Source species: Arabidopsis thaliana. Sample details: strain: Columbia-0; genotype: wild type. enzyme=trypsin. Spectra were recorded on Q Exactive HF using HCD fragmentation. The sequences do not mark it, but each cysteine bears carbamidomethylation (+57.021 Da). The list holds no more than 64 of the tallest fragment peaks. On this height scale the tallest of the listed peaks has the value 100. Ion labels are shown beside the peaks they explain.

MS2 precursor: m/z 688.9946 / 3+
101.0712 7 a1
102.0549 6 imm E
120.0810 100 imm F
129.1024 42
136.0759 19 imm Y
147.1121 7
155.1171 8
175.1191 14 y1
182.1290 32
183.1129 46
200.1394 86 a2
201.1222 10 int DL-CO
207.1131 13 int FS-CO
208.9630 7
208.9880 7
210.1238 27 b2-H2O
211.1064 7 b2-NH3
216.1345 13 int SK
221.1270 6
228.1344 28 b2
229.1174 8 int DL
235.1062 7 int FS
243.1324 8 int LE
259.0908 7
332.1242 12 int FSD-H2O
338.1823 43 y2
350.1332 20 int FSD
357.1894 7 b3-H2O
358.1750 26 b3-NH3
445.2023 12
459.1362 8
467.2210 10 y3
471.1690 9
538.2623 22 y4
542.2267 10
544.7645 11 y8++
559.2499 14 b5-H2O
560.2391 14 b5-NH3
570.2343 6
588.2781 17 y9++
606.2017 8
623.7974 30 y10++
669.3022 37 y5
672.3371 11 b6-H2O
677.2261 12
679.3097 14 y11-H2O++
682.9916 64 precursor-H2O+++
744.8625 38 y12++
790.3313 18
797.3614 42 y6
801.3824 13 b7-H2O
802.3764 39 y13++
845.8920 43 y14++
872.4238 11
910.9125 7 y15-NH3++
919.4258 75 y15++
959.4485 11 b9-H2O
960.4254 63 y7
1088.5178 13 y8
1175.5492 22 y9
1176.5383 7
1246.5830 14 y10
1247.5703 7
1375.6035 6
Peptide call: QVFSDLEASKYQMAEYR
Est. probability: 99%
Next best: nothing close
Formula: C91H137N23O30S; Calculated mass: 2063.9622 Da; Error: -0.1 ppm; Backbone bonds with an ion: 14 of 16; From protein: AMP deaminase (AMPD, O80452); Location: 497-513